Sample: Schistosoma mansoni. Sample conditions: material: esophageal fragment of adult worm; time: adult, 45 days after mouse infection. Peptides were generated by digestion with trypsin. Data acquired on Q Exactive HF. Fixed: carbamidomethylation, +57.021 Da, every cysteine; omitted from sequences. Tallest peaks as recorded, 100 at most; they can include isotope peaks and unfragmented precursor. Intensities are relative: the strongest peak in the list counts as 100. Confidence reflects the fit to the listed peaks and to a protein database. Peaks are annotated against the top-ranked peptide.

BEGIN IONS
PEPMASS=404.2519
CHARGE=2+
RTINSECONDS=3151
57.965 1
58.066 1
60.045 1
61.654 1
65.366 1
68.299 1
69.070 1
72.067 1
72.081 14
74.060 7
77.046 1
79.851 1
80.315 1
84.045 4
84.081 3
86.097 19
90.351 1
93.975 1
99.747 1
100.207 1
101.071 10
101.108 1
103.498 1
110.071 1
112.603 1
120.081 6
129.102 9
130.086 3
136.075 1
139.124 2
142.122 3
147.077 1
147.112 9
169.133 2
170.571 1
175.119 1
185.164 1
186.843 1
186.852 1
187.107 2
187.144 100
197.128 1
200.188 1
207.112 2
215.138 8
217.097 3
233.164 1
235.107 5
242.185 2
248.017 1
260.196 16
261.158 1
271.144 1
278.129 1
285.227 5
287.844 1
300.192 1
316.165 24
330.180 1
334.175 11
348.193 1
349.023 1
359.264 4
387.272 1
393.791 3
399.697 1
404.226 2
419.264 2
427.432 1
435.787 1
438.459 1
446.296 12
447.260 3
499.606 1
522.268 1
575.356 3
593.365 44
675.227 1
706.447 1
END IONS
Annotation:
mz,ion
60.045,immonium S
72.081,immonium V
74.060,a_1
84.081,immonium K-NH3
86.097,immonium L/I
101.108,immonium K
120.081,immonium F
129.102,y_1-H2O
130.086,y_1-NH3
147.112,y_1
187.107,internal SV
187.144,a_2
197.128,b_2-H2O
207.112,internal FS-CO
215.138,b_2
217.097,internal FS-H2O
233.164,internal IF-CO
235.107,internal FS
242.185,y_2-H2O
260.196,y_2
261.158,internal IF
300.192,internal SVL
316.165,internal FSV-H2O
330.180,internal IFS-H2O
334.175,internal FSV
348.193,internal IFS
359.264,y_3
446.296,y_4
447.260,internal IFSV
575.356,y_5-H2O
593.365,y_5
706.447,y_6
Top hit: TIFSVLK (near certain)
Modifications: none | Molecular formula: C39H66N8O10 | Precursor mass error: -1.2 ppm | Share of listed intensity explained: 85% | Backbone bonds with an ion: 6 of 6 | From protein: UCR_hinge domain-containing protein (G4VT15) | Location: 62-68 | Taxon: Schistosoma mansoni | Precursor neutral mass: 806.489 Da